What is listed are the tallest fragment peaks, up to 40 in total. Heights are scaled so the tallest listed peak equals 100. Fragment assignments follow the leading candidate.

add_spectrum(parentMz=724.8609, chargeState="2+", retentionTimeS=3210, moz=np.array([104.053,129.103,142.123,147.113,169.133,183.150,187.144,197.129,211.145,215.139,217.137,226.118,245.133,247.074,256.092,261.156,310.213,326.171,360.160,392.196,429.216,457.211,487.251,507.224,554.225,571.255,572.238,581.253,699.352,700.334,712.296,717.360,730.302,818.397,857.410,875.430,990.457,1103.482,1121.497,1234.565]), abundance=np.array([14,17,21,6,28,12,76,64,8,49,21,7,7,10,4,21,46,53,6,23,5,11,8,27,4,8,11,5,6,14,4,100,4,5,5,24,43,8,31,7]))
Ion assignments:
  147.113 y1
  261.156 y2
  392.196 y3
  507.224 y4
  717.360 y6
  875.430 y8
  990.457 y9
  1121.497 y10
  215.139 b2
  129.103 y1-H2O
  699.352 y6-H2O
  700.334 y6-NH3
  429.216 y8-H2O^2+
  1103.482 y10-H2O
  197.129 b2-H2O
  310.213 b3-H2O
  187.144 a2
  183.150 PL-CO internal
  211.145 PL internal
  217.137 LM-CO internal
  245.133 LM internal
  247.074 MD internal
  326.171 PLD internal
  360.160 LMD internal
  457.211 PLDM internal
  571.255 PLDMN internal
  104.053 immonium M
Rank 1: ITLMDGTPLDMNK
How sure: firm, 99%
Mods: none | Calculated monoisotopic mass: 1447.7051 Da | Share of listed intensity explained: 86% | Cleavages seen: 9 of 12 | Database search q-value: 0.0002 | Neutral mass: 1447.707 Da | Stretches of unproven order: I1-T2, G6-T7, P8-L9

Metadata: Sample details: organism: Treponema pedis; material: cell pellet. The enzyme used for digestion was trypsin. The experiment used Q Exactive as its mass spectrometer.